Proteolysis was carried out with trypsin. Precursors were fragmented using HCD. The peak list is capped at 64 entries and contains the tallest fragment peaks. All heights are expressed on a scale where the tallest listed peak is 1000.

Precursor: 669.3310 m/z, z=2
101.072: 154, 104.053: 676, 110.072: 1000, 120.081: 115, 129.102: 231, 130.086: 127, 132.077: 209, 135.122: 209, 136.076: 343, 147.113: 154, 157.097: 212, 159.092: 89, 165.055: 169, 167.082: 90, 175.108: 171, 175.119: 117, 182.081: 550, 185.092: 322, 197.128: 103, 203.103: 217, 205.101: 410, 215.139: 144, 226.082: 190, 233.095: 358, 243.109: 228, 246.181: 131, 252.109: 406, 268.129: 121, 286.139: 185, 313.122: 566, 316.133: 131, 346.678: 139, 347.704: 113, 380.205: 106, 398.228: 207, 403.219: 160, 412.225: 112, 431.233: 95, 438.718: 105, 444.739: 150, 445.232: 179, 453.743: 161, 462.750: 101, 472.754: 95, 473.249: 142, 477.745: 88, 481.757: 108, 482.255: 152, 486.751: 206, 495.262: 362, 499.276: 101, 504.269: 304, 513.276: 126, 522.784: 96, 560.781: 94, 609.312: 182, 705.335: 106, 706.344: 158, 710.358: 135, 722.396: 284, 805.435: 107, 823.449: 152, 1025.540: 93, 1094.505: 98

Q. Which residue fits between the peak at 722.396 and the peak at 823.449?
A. Difference 101.053, in line with threonine (T) (residue mass 101.048).

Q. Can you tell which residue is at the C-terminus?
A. The residue is tyrosine (Y).

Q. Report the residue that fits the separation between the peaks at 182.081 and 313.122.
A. Observed difference: 131.041. Matching residue: methionine (M). Residue mass: 131.040.

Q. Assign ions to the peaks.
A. 182.081 [y1]; 313.122 [y2]; 252.109 [b2]; 380.205 [b3]; 609.312 [b5]; 722.396 [b6]; 823.449 [b7]; 412.225 [b7 2+]; 462.750 [b8 2+]; 1025.540 [b9]; 513.276 [b9 2+]; 805.435 [b7-H2O]; 403.219 [b7-H2O 2+]; 453.743 [b8-H2O 2+]; 504.269 [b9-H2O 2+]; 175.108 [int TT-CO]; 185.092 [int TT-H2O]; 197.128 [int IT-H2O]; 203.103 [int TT]; 205.101 [int TM-CO]; 215.139 [int IT]; 233.095 [int TM]; 101.072 [immonium Q]; 104.053 [immonium M]; 110.072 [immonium H]; 136.076 [immonium Y]

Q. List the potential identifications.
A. HNKTQITTTMY
How sure: 99%

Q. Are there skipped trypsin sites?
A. 1: after K3.

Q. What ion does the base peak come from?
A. At m/z 110.072 the ion is immonium H, which denotes the immonium ion of histidine.

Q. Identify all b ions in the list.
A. b2, b3, b5, b6, b7, b8 and b9.

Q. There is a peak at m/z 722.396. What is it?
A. At m/z 722.396: b6, corresponding to the first 6 residues (HNKTQI), charge 1+.